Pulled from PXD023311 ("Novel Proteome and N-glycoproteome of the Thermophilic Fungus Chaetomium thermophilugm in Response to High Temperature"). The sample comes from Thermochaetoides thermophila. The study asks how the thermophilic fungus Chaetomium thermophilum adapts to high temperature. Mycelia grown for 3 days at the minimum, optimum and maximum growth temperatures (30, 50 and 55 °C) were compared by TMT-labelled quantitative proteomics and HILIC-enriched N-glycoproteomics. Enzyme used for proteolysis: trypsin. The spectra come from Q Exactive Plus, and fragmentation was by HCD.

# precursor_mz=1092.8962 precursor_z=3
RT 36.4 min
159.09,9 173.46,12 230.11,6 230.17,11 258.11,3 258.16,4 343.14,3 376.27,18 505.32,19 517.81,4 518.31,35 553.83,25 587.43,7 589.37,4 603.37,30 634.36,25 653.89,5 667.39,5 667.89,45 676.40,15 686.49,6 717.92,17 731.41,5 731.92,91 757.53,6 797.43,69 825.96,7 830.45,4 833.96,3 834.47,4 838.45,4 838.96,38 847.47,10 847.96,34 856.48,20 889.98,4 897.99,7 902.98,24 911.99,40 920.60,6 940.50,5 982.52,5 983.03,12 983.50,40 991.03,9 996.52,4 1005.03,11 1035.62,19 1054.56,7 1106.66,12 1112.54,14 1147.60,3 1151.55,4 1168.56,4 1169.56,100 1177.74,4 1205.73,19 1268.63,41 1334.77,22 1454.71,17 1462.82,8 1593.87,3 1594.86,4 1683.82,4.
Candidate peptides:
#1 [TMT6plex]-K[TMT6plex]VAYDAVEQMTQWVGEWYEEK[TMT6plex] [confident, 99%]
Modifications: a TMT 6/10/11-plex tag on the N-terminus, a TMT 6/10/11-plex tag on K1 and a TMT 6/10/11-plex tag on K21 | Mass error: -3.5 ppm | Explained intensity: 84% | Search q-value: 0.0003 | Measured neutral mass: 3275.667 Da | Stretches of unproven order: none
Assignments: Imm-W 159.09, int TQ 230.11, cleaved tag 230.17, int EQ 258.11, y1 376.27, y2 505.32, b5²⁺ 518.31, b6²⁺ 553.83, b1 587.43, b7²⁺ 603.37, y3 634.36, b8²⁺ 667.89, b2 686.49, b9²⁺ 731.92, b3 757.53, y4 797.43, b11-H2O²⁺ 838.96, b11²⁺ 847.96, b12-H2O²⁺ 902.98, b12²⁺ 911.99, b4 920.60, y5 983.50, b13-NH3²⁺ 996.52, b13²⁺ 1005.03, b5 1035.62, b14²⁺ 1054.56, b6 1106.66, y6 1112.54, b16²⁺ 1147.60, y7-H2O 1151.55, y7 1169.56, a7 1177.74, b7 1205.73, y8 1268.63, b8 1334.77, y9 1454.71, b9 1462.82, b10 1593.87, b10 iso1 1594.86, y11 1683.82